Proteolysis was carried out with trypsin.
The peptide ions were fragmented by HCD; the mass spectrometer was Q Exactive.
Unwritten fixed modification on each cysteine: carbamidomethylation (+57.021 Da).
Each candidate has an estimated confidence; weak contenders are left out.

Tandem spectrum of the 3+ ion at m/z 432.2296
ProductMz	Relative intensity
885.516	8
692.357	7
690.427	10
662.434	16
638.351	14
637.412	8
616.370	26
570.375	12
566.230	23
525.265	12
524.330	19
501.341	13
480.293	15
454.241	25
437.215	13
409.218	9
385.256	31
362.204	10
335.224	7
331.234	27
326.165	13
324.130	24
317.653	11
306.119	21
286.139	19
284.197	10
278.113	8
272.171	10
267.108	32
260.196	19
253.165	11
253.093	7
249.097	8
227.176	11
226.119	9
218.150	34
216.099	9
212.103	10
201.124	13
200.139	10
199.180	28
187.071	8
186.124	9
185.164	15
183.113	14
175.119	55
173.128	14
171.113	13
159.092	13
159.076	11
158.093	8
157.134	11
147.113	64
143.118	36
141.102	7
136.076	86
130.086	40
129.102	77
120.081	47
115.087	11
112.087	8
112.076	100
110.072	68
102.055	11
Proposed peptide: ADHQGGLDGILAK
Assignment confidence: 99%
Chemical formula: C55H91N17O19
Calculated mass: 1293.6677 Da
Mass error: -0.6 ppm
Explained intensity: 36%
Bonds covered: 8 of 12
Measured neutral mass: 1293.667 Da
Ions assigned: 129.102 [y1-H2O] | 110.072 [imm. H] | 147.113 [y1] | 130.086 [y1-NH3] | 218.150 [y2] | 331.234 [y3] | 616.370 [y6] | 324.130 [b3] | 566.230 [b6] | 306.119 [b3-H2O] | 286.139 [int. GLD] | 501.341 [y5] | 201.124 [y2-NH3] | 159.076 [a2] | 284.197 [int. GIL] | 200.139 [y2-H2O] | 187.071 [b2]